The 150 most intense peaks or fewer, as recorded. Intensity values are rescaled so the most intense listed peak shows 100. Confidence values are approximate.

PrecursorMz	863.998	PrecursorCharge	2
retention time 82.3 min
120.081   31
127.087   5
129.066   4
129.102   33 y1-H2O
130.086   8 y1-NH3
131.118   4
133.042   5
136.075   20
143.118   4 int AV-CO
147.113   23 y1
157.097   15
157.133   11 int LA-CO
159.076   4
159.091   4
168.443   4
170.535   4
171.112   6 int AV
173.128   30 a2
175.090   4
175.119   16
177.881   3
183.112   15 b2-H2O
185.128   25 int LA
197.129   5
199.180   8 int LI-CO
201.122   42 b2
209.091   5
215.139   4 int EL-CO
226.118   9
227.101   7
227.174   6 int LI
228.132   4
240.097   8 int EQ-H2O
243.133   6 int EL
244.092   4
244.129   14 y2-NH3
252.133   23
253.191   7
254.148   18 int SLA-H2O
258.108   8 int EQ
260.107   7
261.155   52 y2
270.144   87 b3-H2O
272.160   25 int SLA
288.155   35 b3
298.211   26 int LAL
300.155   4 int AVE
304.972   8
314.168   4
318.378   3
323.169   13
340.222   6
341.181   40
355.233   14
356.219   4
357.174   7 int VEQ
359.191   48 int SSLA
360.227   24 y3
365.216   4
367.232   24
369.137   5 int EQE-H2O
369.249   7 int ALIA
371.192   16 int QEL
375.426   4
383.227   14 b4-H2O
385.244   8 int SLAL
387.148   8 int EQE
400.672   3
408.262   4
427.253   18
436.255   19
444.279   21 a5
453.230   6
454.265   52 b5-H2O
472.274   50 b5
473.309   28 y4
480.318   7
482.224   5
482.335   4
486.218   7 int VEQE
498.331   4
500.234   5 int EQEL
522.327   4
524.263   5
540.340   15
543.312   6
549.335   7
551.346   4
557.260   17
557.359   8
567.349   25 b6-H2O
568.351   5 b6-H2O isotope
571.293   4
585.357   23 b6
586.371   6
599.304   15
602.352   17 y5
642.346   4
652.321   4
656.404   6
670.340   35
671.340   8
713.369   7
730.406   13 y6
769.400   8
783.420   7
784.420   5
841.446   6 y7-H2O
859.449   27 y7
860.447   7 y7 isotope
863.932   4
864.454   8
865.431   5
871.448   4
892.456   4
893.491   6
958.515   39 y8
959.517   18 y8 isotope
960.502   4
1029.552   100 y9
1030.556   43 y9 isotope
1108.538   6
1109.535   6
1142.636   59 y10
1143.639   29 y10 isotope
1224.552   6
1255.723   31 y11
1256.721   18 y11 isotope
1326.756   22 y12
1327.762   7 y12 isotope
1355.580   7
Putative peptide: LSSLALIAVEQELVNK - 99%
Elemental formula: C77H135N19O25; Monoisotopic mass: 1725.9877 Da; Matched intensity: 67%; Backbone bonds with an ion: 14 of 15; Source protein: Zinc finger, MYM domain containing 1 (Zmym1, Q3TJB1); Residues: 947-962; Observed mass: 1725.981 Da

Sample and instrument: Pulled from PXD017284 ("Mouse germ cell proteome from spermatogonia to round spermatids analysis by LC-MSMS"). Material from Mus musculus was analysed. Sample details: material: male germ cells; fraction: fraction 3. Digestion of the proteins employed trypsin. Fragment spectra were generated by HCD and measured on Q Exactive HF.